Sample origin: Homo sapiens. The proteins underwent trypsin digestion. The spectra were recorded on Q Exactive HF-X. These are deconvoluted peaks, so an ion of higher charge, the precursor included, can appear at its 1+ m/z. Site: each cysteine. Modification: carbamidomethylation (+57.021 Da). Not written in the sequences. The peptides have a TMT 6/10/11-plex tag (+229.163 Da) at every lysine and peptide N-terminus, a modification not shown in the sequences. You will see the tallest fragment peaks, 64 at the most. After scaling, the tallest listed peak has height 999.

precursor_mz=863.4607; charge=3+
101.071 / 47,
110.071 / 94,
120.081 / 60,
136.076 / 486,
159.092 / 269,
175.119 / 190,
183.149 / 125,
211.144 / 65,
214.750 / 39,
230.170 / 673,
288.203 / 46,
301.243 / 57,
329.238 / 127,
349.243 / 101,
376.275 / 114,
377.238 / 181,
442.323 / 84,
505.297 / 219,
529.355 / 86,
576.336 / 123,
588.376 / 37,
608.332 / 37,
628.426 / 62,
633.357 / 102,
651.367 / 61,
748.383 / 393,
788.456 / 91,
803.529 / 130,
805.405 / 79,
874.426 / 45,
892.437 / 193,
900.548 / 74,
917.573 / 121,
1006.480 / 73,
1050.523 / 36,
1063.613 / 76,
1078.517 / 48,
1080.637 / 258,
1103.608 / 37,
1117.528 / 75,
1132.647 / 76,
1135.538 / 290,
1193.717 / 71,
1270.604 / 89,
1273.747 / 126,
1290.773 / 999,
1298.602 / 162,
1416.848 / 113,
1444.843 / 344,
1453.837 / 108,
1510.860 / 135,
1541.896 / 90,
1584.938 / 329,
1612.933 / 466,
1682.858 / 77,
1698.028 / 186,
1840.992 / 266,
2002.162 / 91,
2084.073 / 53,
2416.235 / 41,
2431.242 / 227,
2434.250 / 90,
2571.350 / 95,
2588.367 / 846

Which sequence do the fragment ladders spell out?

The precursor m/z of 863.4607 at charge 3+ translates to a neutral mass of 2587.360 Da.

For the y series, read from the C-terminus and start from water plus a proton (19.018):
y1 175.119: +156.101 = R
y ion 803.529: +628.410 = a gap of unknown composition
y ion 917.573: +114.044 = N
y ion 1080.637: +163.064 = Y
y ion 1193.717: +113.080 = L/I
y ion 1290.773: +97.056 = P
y ion 1453.837: +163.064 = Y
y ion 1510.860: +57.023 = G
y ion 1840.992: +330.132 = a gap of unknown composition
y ion 2084.073: +243.081 = possibly D + Q, or E + N, or G + W
Between the last y ion and the whole peptide (MH+): 504.29 = possibly F + Q, after taking off the terminal +229.16

b ions in order from the N-terminus, measured from a proton (1.007):
b1 377.238: +376.231 = F with the terminal +229.16
b2 505.297: +128.059 = Q
b3 576.336: +71.039 = A
b4 633.357: +57.021 = G
b5 748.383: +115.026 = tentatively D
b6 805.405: +57.022 = G
b7 892.437: +87.032 = S
b8 1078.517: +186.080 = W
b9 1135.538: +57.021 = G
b10 1298.602: +163.064 = Y

Sequence with mass gaps: FQAG(115.026 Da)GSWGYPLYN(628.410 Da)R. Read L as L or I.

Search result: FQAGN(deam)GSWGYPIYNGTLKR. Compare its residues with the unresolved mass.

Gap 115.026 -> N(deam) (115.027)
Gap 628.410 -> GTLK(tmt) (628.411)
Total: 2587.359 Da calculated, 2587.360 Da from the precursor.

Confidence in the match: confident
Labelled peaks: [(101.071, "immonium Q"), (120.081, "immonium F"), (136.076, "immonium Y"), (159.092, "immonium W"), (175.119, "y1"), (183.149, "internal PI-CO"), (211.144, "internal PI"), (230.170, "whole tag"), (349.243, "a1"), (377.238, "b1"), (505.297, "b2"), (576.336, "b3"), (633.357, "b4"), (748.383, "b5"), (803.529, "y5"), (805.405, "b6"), (874.426, "b7-H2O"), (892.437, "b7"), (900.548, "y6-NH3"), (917.573, "y6"), (1050.523, "a8"), (1063.613, "y7-NH3"), (1078.517, "b8"), (1080.637, "y7"), (1117.528, "b9-H2O"), (1135.538, "b9"), (1193.717, "y8"), (1270.604, "a10"), (1273.747, "y9-NH3"), (1290.773, "y9"), (1298.602, "b10"), (1453.837, "y10"), (1510.860, "y11"), (1840.992, "y14"), (2084.073, "y17"), (2588.367, "p")]